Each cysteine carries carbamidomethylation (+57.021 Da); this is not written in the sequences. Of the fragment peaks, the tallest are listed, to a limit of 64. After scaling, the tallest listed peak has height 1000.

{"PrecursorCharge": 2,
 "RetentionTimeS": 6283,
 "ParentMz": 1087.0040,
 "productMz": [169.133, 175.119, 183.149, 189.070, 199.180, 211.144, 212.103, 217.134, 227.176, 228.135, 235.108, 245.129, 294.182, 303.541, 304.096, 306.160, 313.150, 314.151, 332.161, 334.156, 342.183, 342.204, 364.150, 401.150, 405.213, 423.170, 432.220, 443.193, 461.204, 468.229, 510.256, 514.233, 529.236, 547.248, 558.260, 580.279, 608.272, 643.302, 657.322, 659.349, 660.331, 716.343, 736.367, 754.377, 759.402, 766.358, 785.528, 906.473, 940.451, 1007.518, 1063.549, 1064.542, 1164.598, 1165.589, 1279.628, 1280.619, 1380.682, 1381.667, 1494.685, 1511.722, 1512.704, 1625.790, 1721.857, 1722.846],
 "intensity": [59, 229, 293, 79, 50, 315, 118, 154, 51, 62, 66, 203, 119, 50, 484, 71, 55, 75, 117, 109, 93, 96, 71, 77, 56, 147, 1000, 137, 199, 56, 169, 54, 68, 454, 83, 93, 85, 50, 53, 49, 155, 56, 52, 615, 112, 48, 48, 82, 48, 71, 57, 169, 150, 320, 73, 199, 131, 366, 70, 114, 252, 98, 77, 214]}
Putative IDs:
1. MGDFPLMTDTGTFVIN[Deamidated]GAER (confidence 0.99)
Modifications: deamidation on N16; Molecular formula: C94H145N23O32S2; Precursor error: +3.1 ppm; Matched intensity: 62%; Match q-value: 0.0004; Measured neutral mass: 2171.993 Da; Residues whose order the peaks leave open: M1-G2, G17-E19
Peaks accounted for: y1 at 175.12, internal PL-CO at 183.15, b2 at 189.07, internal PL at 211.14, internal FP-CO at 217.13, internal FP at 245.13, b3 at 304.10, internal PLM at 342.18, internal GTFV at 405.21, y4 at 432.22, internal LMTD at 461.20, y5-H2O at 529.24, y5 at 547.25, internal PLMTD at 558.26, y6 at 660.33, y7 at 759.40, y8 at 906.47, y9 at 1007.52, y10 at 1064.54, y11 at 1165.59, y12 at 1280.62, y13 at 1381.67, y14-H2O at 1494.69, y14 at 1512.70, y15 at 1625.79, y16 at 1722.85

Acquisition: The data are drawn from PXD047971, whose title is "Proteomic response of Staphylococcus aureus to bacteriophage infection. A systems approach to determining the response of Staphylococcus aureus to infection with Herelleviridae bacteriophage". This sample is of Staphylococcus aureus origin. Cells were lysed with lysostaphin and deoxycholate, reduced with TCEP, alkylated with chloroacetamide, precipitated with chloroform-methanol, digested with trypsin and desalted on C18. Analysis was by nanoLC reversed-phase C18 on a Q Exactive HF-X with nano-ESI. Recorded for this sample: strain: SA191REV (sequence type 239); material: cells; medium: LB. Protease: trypsin.